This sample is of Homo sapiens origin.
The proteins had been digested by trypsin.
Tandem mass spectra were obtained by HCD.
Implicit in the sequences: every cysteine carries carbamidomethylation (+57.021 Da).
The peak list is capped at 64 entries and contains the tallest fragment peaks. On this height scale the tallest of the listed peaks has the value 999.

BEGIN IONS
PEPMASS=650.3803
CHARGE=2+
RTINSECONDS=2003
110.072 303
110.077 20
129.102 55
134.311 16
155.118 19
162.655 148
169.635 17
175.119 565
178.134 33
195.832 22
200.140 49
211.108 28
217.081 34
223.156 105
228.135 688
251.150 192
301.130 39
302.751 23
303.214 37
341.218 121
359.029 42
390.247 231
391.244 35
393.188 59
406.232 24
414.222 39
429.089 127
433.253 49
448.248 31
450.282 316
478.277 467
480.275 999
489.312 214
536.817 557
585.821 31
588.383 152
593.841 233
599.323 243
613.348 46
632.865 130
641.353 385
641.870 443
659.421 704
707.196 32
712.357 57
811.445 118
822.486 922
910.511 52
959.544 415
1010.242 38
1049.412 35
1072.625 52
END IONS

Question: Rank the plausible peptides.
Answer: LNLHYAVVSKR, 0.99

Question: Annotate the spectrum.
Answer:
y_8++	480.275
y_7	822.486
y_6	659.421
b_2	228.135
y_1	175.119
y_9++	536.817
b_4	478.277
prec-NH3++	641.870
y_8	959.544
a_4	450.282
imm H	110.072
y_10++	593.841
y_3	390.247
y_4	489.312
internal LH	251.150
y_5	588.383
b_3	341.218
b_7	811.445
internal LH-CO	223.156
y_9	1072.625
b_8	910.511
a_2	200.140
internal HY	301.130
y_2	303.214
b_2-NH3	211.108
b_7++	406.232

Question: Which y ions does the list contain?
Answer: y1, y2, y3, y4, y5, y6, y7, y8, y9 and y10.